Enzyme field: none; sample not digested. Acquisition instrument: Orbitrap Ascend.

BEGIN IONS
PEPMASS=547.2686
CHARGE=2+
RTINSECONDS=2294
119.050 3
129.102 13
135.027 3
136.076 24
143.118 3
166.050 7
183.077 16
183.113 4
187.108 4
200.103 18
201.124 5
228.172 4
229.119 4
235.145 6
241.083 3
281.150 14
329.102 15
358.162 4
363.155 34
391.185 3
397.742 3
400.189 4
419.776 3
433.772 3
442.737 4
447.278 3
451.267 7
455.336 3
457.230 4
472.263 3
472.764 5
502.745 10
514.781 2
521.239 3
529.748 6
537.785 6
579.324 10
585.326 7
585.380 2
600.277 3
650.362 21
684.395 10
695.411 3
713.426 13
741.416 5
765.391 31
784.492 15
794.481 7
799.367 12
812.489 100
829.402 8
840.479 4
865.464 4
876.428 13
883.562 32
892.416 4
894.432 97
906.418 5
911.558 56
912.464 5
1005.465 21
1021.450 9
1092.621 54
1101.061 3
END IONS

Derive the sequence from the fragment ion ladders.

The precursor, m/z 547.2686 with charge state 2+, has neutral mass 1092.523 Da.

Series: y; read from: C-terminus; start: water plus a proton (19.018):
y(n) 451.267: +432.249 = an open gap
y(n) 579.324: +128.057 = Q
y(n) 650.362: +71.038 = A
y(n) 765.391: +115.029 = D
y(n) 894.432: +129.041 = E
Subtracting the last y ion from MH+: 199.10 = maybe A + Q; order not shown

Beginning at a proton (1.007), read the b ions from the N-terminus:
b2 200.103: +199.096 = maybe A + Q; order not shown
b(n) 799.367: +599.264 = an open gap
b(n) 912.464: +113.097 = L/I
Remaining mass between the last b ion and MH+ - H2O: 163.06 = Y

Between the cleavages of b 799.367 and y 451.267, by the precursor mass: 156.10 = R

Reading, N- to C-terminus: <gap 199.096>EDAQRLY (unresolved stretches are given as masses). L is written for L/I.

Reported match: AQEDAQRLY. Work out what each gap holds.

Gap 199.096 -> AQ (199.096)
Peptide mass: 1092.520 Da (calculated).

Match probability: 0.99
Marked peaks:
immonium Y 136.076
b2-NH3 183.077
b2 200.103
b7-H2O²⁺ 391.185
b7²⁺ 400.189
y3 451.267
y8-H2O²⁺ 502.745
y4 579.324
y5 650.362
y6 765.391
b7 799.367
y7-H2O 876.428
y7 894.432
b8 912.464
y8-NH3 1005.465